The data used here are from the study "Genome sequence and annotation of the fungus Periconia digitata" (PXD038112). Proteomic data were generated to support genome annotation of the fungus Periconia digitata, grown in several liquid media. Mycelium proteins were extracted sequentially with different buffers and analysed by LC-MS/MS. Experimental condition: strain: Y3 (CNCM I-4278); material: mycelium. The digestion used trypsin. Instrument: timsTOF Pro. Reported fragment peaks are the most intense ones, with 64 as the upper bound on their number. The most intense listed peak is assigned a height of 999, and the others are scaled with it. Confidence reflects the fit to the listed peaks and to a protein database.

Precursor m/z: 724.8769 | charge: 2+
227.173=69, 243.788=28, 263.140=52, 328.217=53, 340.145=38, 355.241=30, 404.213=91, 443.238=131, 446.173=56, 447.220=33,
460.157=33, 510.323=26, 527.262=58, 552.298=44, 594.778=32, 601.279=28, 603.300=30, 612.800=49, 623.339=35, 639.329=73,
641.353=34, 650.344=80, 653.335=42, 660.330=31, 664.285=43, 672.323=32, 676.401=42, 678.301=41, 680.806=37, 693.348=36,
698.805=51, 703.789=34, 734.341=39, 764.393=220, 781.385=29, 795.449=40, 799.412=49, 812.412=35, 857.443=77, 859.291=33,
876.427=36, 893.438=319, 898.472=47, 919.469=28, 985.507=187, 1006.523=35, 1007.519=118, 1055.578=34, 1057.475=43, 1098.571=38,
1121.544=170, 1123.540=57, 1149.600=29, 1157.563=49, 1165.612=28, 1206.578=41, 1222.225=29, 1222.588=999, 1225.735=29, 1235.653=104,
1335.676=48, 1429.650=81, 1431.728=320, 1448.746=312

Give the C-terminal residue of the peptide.
Lysine, written K.

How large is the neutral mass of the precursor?
Taking the proton mass 1.00728 off the m/z and then multiplying by 2 gives 1447.739 Da.

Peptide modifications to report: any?
The answer is no.

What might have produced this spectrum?
  IITDIENVFQEK, probability 0.99

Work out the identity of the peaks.
227.173	b2
328.217	b3
404.213	y3
447.220	y7++
650.344	y5
764.393	y6
799.412	b7
876.427	y7-NH3
893.438	y7
898.472	b8
1006.523	y8
1121.544	y9
1222.588	y10
1335.676	y11

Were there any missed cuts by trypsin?
None present.

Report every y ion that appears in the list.
y3, y5, y6, y7, y8, y9, y10 and y11.